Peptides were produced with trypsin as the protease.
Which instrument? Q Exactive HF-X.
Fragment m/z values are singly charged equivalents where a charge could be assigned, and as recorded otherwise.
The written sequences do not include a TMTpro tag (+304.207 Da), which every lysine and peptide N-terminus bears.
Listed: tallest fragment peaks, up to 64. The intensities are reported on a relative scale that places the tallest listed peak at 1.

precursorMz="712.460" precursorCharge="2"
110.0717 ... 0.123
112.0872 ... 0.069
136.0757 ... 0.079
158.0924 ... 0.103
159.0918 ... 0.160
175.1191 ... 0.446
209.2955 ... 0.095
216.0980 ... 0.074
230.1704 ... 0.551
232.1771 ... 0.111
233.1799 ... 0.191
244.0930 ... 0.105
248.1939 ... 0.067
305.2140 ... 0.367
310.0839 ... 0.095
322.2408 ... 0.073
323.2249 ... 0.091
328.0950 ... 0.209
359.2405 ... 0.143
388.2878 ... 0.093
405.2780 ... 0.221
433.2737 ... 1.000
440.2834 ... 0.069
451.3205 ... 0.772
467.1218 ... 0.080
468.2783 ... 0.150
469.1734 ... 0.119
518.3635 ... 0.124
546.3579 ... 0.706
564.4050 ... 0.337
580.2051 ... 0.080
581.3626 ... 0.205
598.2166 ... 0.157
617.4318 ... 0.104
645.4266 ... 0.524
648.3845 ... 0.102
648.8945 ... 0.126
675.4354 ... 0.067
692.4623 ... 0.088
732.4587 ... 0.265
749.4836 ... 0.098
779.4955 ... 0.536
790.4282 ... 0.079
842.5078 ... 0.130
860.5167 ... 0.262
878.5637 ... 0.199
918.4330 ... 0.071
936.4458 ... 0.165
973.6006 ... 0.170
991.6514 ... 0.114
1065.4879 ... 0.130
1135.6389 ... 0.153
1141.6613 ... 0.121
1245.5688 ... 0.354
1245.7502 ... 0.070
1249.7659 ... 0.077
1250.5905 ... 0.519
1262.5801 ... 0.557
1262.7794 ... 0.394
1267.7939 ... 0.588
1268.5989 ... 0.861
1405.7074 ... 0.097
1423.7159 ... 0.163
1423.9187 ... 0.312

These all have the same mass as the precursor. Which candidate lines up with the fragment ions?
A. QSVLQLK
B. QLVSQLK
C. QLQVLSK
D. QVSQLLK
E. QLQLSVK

Best fit: B

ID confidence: 0.99
Fragment ions: b1 433.2737, y1 451.3205, b2 546.3579, y4 779.4955, b3 645.4266, tag ion 305.2140, y2 564.4050, parent 1423.9187, b4 732.4587, b5 860.5167, a1 405.2780, y5 878.5637, b6 973.6006, b5-H2O 842.5078, a2 518.3635, y6 991.6514, a3 617.4318, y3 692.4623, y3-NH3 675.4354